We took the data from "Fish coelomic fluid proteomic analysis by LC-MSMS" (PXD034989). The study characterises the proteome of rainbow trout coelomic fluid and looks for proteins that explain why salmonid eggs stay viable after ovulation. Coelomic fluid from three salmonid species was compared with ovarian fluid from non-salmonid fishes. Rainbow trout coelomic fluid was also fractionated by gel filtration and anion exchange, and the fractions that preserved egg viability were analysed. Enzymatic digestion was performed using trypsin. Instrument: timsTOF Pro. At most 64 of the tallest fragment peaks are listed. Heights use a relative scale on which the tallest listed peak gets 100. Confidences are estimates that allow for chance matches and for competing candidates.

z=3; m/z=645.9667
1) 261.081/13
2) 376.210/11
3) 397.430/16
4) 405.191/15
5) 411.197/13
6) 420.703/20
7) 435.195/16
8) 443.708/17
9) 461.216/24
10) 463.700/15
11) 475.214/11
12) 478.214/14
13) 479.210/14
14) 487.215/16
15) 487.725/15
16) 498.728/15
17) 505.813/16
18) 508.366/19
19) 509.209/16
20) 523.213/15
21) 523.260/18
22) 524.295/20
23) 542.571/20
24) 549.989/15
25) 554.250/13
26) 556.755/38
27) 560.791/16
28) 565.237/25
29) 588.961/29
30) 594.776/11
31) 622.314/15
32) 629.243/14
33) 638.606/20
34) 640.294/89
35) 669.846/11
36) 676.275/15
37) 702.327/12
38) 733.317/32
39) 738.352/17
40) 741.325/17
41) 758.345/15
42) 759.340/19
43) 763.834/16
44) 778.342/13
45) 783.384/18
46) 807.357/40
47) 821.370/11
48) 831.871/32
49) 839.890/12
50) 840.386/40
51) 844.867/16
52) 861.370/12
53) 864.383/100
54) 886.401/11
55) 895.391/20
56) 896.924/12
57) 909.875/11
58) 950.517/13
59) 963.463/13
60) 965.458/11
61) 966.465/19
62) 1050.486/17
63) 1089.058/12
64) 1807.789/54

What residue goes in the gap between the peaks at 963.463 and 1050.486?
The gap equals 87.023 and corresponds to serine (S), which has a residue mass of 87.032.

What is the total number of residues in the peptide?
16 residues.

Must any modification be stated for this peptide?
Yes, it has carbamidomethylation on C13.

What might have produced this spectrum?
* KEYNVDHSVGLEC(+57.02)TER [very high, 99%]

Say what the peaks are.
565.237 [y4+] | 807.357 [y6+] | 864.383 [y7+] | 963.463 [y8+] | 1050.486 [y9+] | 758.345 [y13++] | 839.890 [y14++] | 1807.789 [y15+] | 886.401 [b7+] | 443.708 [b7++] | 487.215 [b8++] | 676.275 [y5-H2O+] | 895.391 [y15-H2O++] | 435.195 [b7-NH3++] | 478.214 [b8-H2O++] | 556.755 [b10-NH3++] | 640.294 [precursor-NH3+++]

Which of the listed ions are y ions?
y4, y6, y7, y8, y9, y13, y14 and y15.